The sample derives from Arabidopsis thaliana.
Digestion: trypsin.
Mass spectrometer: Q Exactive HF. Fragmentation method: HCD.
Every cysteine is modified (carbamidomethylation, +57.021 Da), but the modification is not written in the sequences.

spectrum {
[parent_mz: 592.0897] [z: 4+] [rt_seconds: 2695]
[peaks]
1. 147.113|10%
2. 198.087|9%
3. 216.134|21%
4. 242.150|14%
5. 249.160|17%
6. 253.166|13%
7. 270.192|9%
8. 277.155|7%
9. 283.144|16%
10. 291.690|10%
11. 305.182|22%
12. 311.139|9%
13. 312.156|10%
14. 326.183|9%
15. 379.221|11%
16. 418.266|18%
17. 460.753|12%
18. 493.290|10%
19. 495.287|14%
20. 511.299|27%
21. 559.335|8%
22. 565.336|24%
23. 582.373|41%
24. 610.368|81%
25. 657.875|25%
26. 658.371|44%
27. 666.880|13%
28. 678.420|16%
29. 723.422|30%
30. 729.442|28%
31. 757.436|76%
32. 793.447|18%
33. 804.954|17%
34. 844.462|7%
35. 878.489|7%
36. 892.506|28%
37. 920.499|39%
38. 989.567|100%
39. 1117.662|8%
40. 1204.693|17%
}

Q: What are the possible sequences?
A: LRPGSVFYLQSKPVDIFLGTK (prob. 99%)

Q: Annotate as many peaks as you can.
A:
- 147.113: y1
- 216.134: internal-SK
- 242.150: internal-LQ
- 249.160: internal-YL-CO
- 253.166: b2-NH3
- 270.192: b2
- 277.155: internal-YL
- 283.144: internal-FY-CO
- 305.182: y3
- 311.139: internal-FY
- 312.156: internal-PVD
- 379.221: b7²⁺
- 418.266: y4
- 460.753: b8²⁺
- 493.290: b5-H2O
- 495.287: y9²⁺
- 511.299: b5
- 559.335: y10²⁺
- 565.336: y5
- 582.373: a6
- 610.368: b6
- 657.875: y12-H2O²⁺
- 658.371: y12-NH3²⁺
- 666.880: y12²⁺
- 678.420: y6
- 723.422: y13²⁺
- 729.442: a7
- 757.436: b7
- 793.447: y7
- 804.954: y14²⁺
- 844.462: b15²⁺
- 878.489: y15²⁺
- 892.506: y8
- 920.499: b8
- 989.567: y9
- 1117.662: y10
- 1204.693: y11

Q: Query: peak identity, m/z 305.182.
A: The ion y3 gives the peak at m/z 305.182; it corresponds to the last 3 residues (GTK), charge 1+.

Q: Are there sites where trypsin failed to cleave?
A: Zero.

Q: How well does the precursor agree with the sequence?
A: We calculate m/z 592.0874, so the error is +3.9 ppm.

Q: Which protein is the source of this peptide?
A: Vicilin-like seed storage protein At4g36700 (At4g36700, F4JQG6), residues 133 to 153; number of other genes with the same peptide: 3.